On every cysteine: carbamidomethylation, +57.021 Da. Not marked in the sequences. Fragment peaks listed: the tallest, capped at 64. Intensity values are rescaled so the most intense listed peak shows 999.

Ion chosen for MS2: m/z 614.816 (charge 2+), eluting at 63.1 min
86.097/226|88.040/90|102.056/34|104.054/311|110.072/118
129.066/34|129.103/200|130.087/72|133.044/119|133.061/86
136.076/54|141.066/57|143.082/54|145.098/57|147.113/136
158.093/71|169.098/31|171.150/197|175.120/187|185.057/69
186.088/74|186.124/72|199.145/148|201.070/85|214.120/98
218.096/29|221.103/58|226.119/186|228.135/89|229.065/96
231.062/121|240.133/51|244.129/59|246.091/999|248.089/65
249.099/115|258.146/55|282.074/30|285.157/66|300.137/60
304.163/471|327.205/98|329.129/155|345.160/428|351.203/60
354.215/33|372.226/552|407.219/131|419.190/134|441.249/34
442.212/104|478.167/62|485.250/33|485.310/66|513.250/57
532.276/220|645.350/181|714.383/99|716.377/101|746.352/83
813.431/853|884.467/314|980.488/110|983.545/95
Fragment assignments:
- b2, 246.091
- y7, 813.431
- y3, 372.226
- b3, 345.160
- y8, 884.467
- immonium M, 104.054
- immonium L/I, 86.097
- y1-H2O, 129.103
- internal-PQ, 226.119
- internal-PAC, 329.129
- y1, 147.113
- y7++, 407.219
- immonium C(cam), 133.044
- internal-PACL, 442.212
- y6, 716.377
- internal-NV, 214.120
- b2-NH3, 229.065
- y9, 983.545
- internal-NV-CO, 186.124
- y1-NH3, 130.087
- internal-NVA, 285.157
- y4, 485.310
- b5, 513.250
- y2-NH3, 258.146
- internal-APA, 240.133
- y3-H2O, 354.215
- internal-AP, 169.098
- a2, 218.096
Match: MNVAPACLPQK (90%)
Elemental formula: C52H89N15O15S2
Monoisotopic mass: 1227.6104 Da
Backbone bonds with an ion: 7 of 10
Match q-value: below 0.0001
Protein match: Coagulation factor X (F10, O88947)
Location: 333-343
Protein's organism: Mus musculus
Residues whose order the peaks leave open: M1-N2, A6-C7, P9-Q10

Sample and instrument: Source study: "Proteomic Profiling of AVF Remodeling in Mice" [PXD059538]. Material from Mus musculus was analysed. The sample: material: inferior vena cava tissue; time: postoperative day 7. The digest was prepared with trypsin. Spectrometer: Q Exactive HF.